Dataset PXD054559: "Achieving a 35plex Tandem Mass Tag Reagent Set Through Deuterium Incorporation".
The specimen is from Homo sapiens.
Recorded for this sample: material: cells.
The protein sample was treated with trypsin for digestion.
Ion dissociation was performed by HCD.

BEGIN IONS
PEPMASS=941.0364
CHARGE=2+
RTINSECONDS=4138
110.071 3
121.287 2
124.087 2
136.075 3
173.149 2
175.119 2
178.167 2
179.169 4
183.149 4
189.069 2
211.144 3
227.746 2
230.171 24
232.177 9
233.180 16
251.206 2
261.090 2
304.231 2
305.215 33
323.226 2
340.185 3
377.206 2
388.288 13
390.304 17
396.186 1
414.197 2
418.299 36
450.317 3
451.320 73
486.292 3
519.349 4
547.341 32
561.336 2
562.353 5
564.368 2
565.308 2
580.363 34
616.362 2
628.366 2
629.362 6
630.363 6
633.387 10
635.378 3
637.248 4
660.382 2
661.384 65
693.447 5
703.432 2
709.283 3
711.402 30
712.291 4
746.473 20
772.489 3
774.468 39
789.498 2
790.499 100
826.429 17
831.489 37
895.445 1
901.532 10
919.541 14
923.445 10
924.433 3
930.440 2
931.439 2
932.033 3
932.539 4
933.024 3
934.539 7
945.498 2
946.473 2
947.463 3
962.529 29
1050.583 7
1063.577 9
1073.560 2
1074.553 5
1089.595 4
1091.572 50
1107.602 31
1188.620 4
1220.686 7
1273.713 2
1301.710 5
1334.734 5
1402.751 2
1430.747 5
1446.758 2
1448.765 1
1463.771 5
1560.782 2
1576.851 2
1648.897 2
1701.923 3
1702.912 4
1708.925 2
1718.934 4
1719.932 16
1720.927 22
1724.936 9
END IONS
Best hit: (+304.21)-LENIGMEPLEK(+304.21) (confidence 99%)
Formula: C71[13C]14H143N15[15N]4O25S
Calculated mass: 1880.0574 Da
Explained intensity: 72%
Backbone bonds with an ion: 10 of 10
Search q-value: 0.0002
Protein match: Trafficking protein particle complex subunit 9 (TRAPPC9, Q96Q05)
Organism: Homo sapiens
Neutral mass: 1880.058 Da
Residues the ladder does not order: none
Assigned peaks: 451.320 = y1, 580.363 = y2, 693.447 = y3, 790.499 = y4, 919.541 = y5, 1050.583 = y6, 1107.602 = y7, 1220.686 = y8, 1334.734 = y9, 1463.771 = y10, 418.299 = b1, 547.341 = b2, 661.384 = b3, 774.468 = b4, 831.489 = b5, 962.529 = b6, 1091.572 = b7, 1188.620 = b8, 1301.710 = b9, 1430.747 = b10, 562.353 = y2-H2O, 772.489 = y4-H2O, 901.532 = y5-H2O, 1089.595 = y7-H2O, 1446.758 = y10-NH3, 945.498 = b6-NH3, 1073.560 = b7-H2O, 1074.553 = b7-NH3, 390.304 = a1, 519.349 = a2, 633.387 = a3, 746.473 = a4, 934.539 = a6, 1063.577 = a7, 1273.713 = a9, 1402.751 = a10, 932.033 = parent-H2O^2, 183.149 = internal-PL-CO, 189.069 = internal-GM, 211.144 = internal-PL, 261.090 = internal-ME, 340.185 = internal-EPL, 414.197 = internal-ENIG, 305.215 = tag ion, 932.539 = parent-H2O^2 isotope